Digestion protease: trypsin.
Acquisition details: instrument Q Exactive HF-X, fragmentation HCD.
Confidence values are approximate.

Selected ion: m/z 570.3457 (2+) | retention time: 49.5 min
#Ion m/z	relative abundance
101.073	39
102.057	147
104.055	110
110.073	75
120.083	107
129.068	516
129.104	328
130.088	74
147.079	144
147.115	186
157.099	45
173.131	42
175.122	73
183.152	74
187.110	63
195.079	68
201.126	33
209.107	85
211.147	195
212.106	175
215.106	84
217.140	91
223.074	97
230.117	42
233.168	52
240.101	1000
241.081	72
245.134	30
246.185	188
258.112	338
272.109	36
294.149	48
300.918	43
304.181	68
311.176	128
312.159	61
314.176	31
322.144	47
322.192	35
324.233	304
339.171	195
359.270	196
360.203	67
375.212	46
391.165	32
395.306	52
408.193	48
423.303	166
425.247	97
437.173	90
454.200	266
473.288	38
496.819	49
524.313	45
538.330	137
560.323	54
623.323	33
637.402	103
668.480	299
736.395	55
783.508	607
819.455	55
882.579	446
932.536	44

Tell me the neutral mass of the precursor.
1138.677 Da, the result of (m/z minus 1.00728) times 2.

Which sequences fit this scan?
EQVDVPIIVK - 99%

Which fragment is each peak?
101.073 imm(Q)
102.057 a1
129.104 y1-H2O
130.088 y1-NH3
147.115 y1
183.152 internal PI-CO
187.110 internal VD-CO
211.147 internal PI
215.106 internal VD
230.117 a2
240.101 b2-H2O
246.185 y2
258.112 b2
312.159 internal DVP
314.176 internal VDV
324.233 internal PII
339.171 b3-H2O
359.270 y3
423.303 internal VPII
425.247 internal DVPI
454.200 b4-H2O
496.819 y9-H2O++
668.480 y6
783.508 y7
882.579 y8
Likely co-fragmented peptide: HALPFLSPMK, charge 2, m/z 570.82; its peaks: b2 209.107, b3 322.192, y3 375.212, y7 819.455, y8 932.536